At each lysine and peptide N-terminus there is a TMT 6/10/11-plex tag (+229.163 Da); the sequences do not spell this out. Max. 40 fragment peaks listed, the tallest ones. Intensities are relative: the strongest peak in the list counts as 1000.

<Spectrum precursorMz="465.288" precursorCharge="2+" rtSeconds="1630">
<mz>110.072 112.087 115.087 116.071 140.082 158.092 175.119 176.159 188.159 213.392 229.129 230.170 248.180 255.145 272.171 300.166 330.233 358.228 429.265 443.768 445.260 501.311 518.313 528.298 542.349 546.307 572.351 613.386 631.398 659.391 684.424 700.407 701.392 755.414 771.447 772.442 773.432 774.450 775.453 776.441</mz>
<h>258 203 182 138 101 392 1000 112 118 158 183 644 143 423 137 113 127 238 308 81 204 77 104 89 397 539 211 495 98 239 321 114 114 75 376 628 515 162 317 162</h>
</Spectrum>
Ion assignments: y1 +R (175.119), y5 (501.311), y6 +A (572.351), b1 +Q (358.228), b2 +A (429.265), b3 +L (542.349), b4 +A (613.386), b5 +A (684.424), y1-NH3 (158.092), y2-NH3 (229.129), y3-NH3 (300.166), a1 (330.233), Imm-R-NH3 (112.087), tag ion (230.170)
Ranked matches: {"QALAAAR": 0.99}
PTMs: only the fixed ones | Elemental formula: C37[13C]4H73N12[15N]O11 | Monoisotopic mass: 928.5657 Da | Backbone bonds with an ion: 6 of 6 | From protein: Alpha-protein kinase 3 (ZNF592, A0A3Q2H1S7) | Residues: 1155-1161 | Measured neutral mass: 928.561 Da | Residues whose order the peaks leave open: none

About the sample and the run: The sample originates from Equus caballus. Conditions of this sample: strain: Warmblood; material: gluteus medius muscle; mixed groups: myofibrillar myopathy and control horses in one TMT10 set; extract: RIPA buffer protein extract, tryptic peptides. The protein sample was treated with trypsin for digestion. Spectrometer: Q Exactive HF.